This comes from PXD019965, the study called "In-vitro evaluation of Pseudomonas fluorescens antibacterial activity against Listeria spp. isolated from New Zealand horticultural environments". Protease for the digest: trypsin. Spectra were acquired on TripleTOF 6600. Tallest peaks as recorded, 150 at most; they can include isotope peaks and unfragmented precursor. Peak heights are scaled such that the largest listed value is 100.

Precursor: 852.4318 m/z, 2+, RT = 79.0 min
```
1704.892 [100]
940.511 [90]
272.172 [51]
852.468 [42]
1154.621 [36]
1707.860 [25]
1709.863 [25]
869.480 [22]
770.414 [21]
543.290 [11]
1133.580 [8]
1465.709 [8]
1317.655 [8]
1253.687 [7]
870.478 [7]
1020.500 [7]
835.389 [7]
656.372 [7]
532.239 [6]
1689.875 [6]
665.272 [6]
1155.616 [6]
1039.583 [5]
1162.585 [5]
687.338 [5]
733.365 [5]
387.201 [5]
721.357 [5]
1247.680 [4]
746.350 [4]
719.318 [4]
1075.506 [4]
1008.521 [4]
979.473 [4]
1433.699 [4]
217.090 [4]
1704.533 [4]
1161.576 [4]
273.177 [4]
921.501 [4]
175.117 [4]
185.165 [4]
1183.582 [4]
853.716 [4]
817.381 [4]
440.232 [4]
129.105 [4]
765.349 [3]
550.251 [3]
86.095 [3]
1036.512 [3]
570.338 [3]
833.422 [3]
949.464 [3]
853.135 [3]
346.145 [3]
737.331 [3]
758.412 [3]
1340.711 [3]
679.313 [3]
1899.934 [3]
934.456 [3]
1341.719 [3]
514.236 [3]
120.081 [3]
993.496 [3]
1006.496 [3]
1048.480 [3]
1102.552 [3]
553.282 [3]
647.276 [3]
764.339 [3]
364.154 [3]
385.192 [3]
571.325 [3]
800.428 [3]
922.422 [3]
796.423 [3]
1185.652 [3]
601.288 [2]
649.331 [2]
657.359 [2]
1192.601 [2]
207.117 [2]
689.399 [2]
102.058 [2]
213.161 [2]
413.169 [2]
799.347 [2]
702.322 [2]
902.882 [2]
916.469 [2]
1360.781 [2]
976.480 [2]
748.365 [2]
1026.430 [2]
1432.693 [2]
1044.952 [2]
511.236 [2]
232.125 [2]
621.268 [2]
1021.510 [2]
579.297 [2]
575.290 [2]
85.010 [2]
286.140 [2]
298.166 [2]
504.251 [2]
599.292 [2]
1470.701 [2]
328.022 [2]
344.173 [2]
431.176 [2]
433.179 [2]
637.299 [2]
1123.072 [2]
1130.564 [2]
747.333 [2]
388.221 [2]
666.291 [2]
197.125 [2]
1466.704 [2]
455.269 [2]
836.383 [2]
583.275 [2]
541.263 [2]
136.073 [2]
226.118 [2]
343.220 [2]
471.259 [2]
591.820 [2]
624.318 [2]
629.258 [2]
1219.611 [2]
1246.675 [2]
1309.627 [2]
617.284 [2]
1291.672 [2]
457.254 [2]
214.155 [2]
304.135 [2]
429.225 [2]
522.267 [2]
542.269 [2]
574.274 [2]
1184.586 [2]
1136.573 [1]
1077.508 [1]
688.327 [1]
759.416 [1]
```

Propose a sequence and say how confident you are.
FSESVDVAVNLGVDPR, probability 0.99

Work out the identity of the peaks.
175.117 = y1; 272.172 = y2; 387.201 = y3; 543.290 = y5; 656.372 = y6; 770.414 = y7; 869.480 = y8; 940.511 = y9; 1039.583 = y10; 1154.621 = y11; 1253.687 = y12; 1340.711 = y13; 364.154 = b3; 550.251 = b5; 665.272 = b6; 764.339 = b7; 835.389 = b8; 934.456 = b9; 1048.480 = b10; 1161.576 = b11; 1317.655 = b13; 1432.693 = b14; 346.145 = b3-H2O; 433.179 = b4-H2O; 532.239 = b5-H2O; 647.276 = b6-H2O; 746.350 = b7-H2O; 817.381 = b8-H2O; 1020.500 = a10; 1133.580 = a11; 286.140 = int. DVA; 431.176 = int. ESVD; 86.095 = L/I immonium; 120.081 = F immonium; 273.177 = y2 isotope; 870.478 = y8 isotope; 1021.510 = a10 isotope; 1155.616 = y11 isotope; 1162.585 = b11 isotope; 1341.719 = y13 isotope

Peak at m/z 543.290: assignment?
m/z: 543.290 | Ion: y5 | Description: the last 5 residues (GVDPR), charge 1+

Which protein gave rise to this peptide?
Large ribosomal subunit protein uL1 (rplA, C3K2Y6), residues 38 to 53.

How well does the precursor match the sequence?
The computed m/z is 852.4336; the error is therefore -2.1 ppm.